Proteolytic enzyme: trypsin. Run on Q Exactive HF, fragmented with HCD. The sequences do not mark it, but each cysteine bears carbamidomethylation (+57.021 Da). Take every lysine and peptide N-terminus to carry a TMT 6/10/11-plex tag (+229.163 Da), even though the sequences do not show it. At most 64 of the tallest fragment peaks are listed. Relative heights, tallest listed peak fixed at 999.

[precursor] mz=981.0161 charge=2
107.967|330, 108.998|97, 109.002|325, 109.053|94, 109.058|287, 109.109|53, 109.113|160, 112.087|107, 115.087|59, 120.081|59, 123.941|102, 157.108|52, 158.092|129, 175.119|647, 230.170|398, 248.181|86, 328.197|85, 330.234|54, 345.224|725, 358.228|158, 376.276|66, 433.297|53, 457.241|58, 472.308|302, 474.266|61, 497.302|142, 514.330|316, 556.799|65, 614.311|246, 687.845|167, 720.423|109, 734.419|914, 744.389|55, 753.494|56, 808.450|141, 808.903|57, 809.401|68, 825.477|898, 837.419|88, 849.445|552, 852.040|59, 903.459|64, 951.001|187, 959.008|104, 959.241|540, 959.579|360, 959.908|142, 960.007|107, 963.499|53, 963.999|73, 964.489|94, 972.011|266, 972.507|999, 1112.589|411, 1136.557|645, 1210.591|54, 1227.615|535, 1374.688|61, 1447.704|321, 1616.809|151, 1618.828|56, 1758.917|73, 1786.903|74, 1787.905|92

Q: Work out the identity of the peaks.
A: 112.09 is R-NH3 immonium | 120.08 is F immonium | 157.11 is y1-H2O | 158.09 is y1-NH3 | 175.12 is y1 | 230.17 is cleaved tag | 328.20 is y3-NH3 | 330.23 is a1 | 345.22 is y3 | 358.23 is b1 | 457.24 is y4-NH3 | 474.27 is y4 | 497.30 is b2-NH3 | 514.33 is b2 | 556.80 is b8++ | 614.31 is b9++ | 687.85 is b10++ | 734.42 is y6 | 744.39 is b11++ | 808.45 is b5-NH3 | 808.90 is b12++ | 809.40 is b12++ M+1 | 825.48 is b5 | 837.42 is b13++ | 849.45 is y7 | 972.01 is parent-H2O++ | 972.51 is parent-NH3++ | 1112.59 is b8 | 1136.56 is y10 | 1210.59 is b9-NH3 | 1227.62 is b9 | 1374.69 is b10 | 1447.70 is y13 | 1616.81 is b12 | 1758.92 is a14 | 1786.90 is b14 | 1787.91 is b14 M+1

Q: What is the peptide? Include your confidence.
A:
1) QRPVDTADDFIEGLR: 99%

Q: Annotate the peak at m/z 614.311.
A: m/z 614.311 = b9++; the first 9 residues (QRPVDTADD), charge 2+.

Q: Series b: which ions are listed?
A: b1, b2, b5, b8, b9, b10, b11, b12, b13 and b14.